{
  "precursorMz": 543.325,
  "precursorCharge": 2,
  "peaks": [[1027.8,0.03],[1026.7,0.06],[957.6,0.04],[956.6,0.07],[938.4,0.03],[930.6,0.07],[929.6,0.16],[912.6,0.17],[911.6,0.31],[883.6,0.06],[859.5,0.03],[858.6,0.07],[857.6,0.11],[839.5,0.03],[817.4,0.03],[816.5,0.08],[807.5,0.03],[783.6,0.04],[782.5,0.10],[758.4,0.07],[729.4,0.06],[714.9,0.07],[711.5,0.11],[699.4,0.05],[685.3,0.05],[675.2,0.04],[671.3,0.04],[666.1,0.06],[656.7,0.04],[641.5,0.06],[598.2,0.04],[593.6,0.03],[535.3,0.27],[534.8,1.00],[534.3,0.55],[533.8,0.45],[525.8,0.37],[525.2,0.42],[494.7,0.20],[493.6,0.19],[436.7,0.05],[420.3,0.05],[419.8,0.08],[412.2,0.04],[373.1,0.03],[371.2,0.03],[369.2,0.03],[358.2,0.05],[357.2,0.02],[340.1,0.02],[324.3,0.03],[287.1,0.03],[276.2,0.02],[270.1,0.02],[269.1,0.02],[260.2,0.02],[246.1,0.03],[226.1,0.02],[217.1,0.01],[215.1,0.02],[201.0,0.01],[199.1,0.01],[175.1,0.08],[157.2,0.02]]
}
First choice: RISAIGLAER
Match confidence: very high
Monoisotopic mass: 1084.6353 Da
Matched intensity: 27%
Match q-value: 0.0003
Taxon: Saccharomyces cerevisiae
Precursor neutral mass: 1084.635 Da
Order not shown by the fragments: A4-L7
Peak identities: 175.1 = y1 | 729.4 = y7 | 816.5 = y8 | 929.6 = y9 | 711.5 = b7 | 782.5 = b8 | 911.6 = b9 | 157.2 = y1-H2O | 287.1 = y2-NH3 | 358.2 = y3-NH3 | 883.6 = a9 | 534.3 = precursor-H2O++ | 783.6 = b8 isotope | 817.4 = y8 isotope | 930.6 = y9 isotope

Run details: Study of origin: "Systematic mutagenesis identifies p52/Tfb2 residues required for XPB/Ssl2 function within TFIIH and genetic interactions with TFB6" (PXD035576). The sample derives from Saccharomyces cerevisiae. Experimental condition: material: Rad3-protein A immunoprecipitate (TFIIH) from whole-cell extract; medium: CSM minus leucine; extract: IgG pull-down, TEV elution, trypsin digest. Enzymatic digestion was performed using trypsin. Acquisition instrument: Orbitrap Eclipse. Fragment m/z values are accurate only to about 0.5.